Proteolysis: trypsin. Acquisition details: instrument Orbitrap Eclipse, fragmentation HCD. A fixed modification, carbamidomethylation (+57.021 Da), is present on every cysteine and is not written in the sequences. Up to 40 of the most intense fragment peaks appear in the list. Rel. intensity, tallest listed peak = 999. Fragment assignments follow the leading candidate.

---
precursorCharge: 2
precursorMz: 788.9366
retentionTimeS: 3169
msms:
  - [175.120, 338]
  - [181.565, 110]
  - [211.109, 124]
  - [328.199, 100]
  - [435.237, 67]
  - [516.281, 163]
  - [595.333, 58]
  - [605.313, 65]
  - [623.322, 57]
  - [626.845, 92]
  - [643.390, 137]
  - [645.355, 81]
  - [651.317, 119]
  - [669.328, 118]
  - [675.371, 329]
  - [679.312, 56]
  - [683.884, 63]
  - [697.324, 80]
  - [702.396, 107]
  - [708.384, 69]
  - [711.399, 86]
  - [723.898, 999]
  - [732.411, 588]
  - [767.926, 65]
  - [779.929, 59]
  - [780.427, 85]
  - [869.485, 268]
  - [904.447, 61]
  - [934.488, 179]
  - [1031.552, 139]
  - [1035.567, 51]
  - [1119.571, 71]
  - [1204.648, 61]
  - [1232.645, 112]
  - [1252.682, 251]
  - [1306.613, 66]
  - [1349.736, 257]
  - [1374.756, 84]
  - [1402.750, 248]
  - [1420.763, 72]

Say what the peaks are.
175.120 y1, 643.390 y5, 869.485 y7, 683.884 y11 2+, 732.411 y12 2+, 211.109 b2, 708.384 b6, 934.488 b8, 1119.571 b10, 1232.645 b11, 1402.750 b12, 328.199 y2-NH3, 1252.682 y10-NH3, 626.845 y10-NH3 2+, 1349.736 y11-NH3, 675.371 y11-NH3 2+, 723.898 y12-NH3 2+, 1204.648 a11, 1374.756 a12, 779.929 precursor-H2O 2+, 780.427 precursor-NH3 2+, 595.333 internal PPPFR

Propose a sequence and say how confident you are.
[Acetyl]-APPPFRPENAIK[Acetyl]R
ID confidence: high, 99%
Other contenders: none in contention

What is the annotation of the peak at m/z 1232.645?
m/z: 1232.645 | Ion: b11 | Description: the first 11 residues (APPPFRPENAI), charge 1+

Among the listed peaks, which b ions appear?
b2, b6, b8, b10, b11 and b12.